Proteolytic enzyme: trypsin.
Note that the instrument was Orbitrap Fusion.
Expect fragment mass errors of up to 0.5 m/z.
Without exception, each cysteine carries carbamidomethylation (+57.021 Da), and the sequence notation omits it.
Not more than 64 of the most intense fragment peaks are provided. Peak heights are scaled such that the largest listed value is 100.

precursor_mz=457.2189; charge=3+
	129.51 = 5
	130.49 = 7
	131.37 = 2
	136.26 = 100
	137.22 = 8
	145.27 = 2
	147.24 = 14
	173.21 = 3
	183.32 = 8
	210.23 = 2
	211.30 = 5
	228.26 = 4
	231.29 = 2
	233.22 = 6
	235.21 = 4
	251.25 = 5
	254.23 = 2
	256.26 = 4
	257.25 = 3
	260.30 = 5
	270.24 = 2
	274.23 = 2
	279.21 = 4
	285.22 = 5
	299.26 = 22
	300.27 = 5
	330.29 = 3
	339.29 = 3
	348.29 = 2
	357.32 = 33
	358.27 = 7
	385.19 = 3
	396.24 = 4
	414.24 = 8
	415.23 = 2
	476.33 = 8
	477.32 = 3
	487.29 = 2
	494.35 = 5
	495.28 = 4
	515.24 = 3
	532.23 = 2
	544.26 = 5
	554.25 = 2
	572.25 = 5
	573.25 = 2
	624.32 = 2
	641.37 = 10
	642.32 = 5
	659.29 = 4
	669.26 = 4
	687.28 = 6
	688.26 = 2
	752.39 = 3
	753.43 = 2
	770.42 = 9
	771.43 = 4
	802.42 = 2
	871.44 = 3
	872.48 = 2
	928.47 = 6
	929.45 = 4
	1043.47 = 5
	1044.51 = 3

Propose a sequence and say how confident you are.
YYDGTEFHPIK, probability 99%

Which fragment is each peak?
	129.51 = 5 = n/a
	130.49 = 7 = n/a
	131.37 = 2 = n/a
	136.26 = 100 = imm(Y)
	137.22 = 8 = n/a
	145.27 = 2 = n/a
	147.24 = 14 = y1
	173.21 = 3 = n/a
	183.32 = 8 = n/a
	210.23 = 2 = n/a
	211.30 = 5 = n/a
	228.26 = 4 = n/a
	231.29 = 2 = n/a
	233.22 = 6 = n/a
	235.21 = 4 = n/a
	251.25 = 5 = n/a
	254.23 = 2 = n/a
	256.26 = 4 = n/a
	257.25 = 3 = n/a
	260.30 = 5 = y2
	270.24 = 2 = n/a
	274.23 = 2 = n/a
	279.21 = 4 = n/a
	285.22 = 5 = n/a
	299.26 = 22 = a2
	300.27 = 5 = n/a
	330.29 = 3 = n/a
	339.29 = 3 = y3-H2O
	348.29 = 2 = n/a
	357.32 = 33 = y3
	358.27 = 7 = y3 isotope
	385.19 = 3 = n/a
	396.24 = 4 = n/a
	414.24 = 8 = a3
	415.23 = 2 = n/a
	476.33 = 8 = y4-H2O
	477.32 = 3 = n/a
	487.29 = 2 = n/a
	494.35 = 5 = y4
	495.28 = 4 = n/a
	515.24 = 3 = n/a
	532.23 = 2 = n/a
	544.26 = 5 = n/a
	554.25 = 2 = n/a
	572.25 = 5 = n/a
	573.25 = 2 = n/a
	624.32 = 2 = n/a
	641.37 = 10 = y5
	642.32 = 5 = y5 isotope
	659.29 = 4 = n/a
	669.26 = 4 = n/a
	687.28 = 6 = n/a
	688.26 = 2 = n/a
	752.39 = 3 = y6-H2O
	753.43 = 2 = y6-H2O isotope
	770.42 = 9 = y6
	771.43 = 4 = y6 isotope
	802.42 = 2 = n/a
	871.44 = 3 = y7
	872.48 = 2 = y7 isotope
	928.47 = 6 = y8
	929.45 = 4 = y8 isotope
	1043.47 = 5 = y9
	1044.51 = 3 = y9 isotope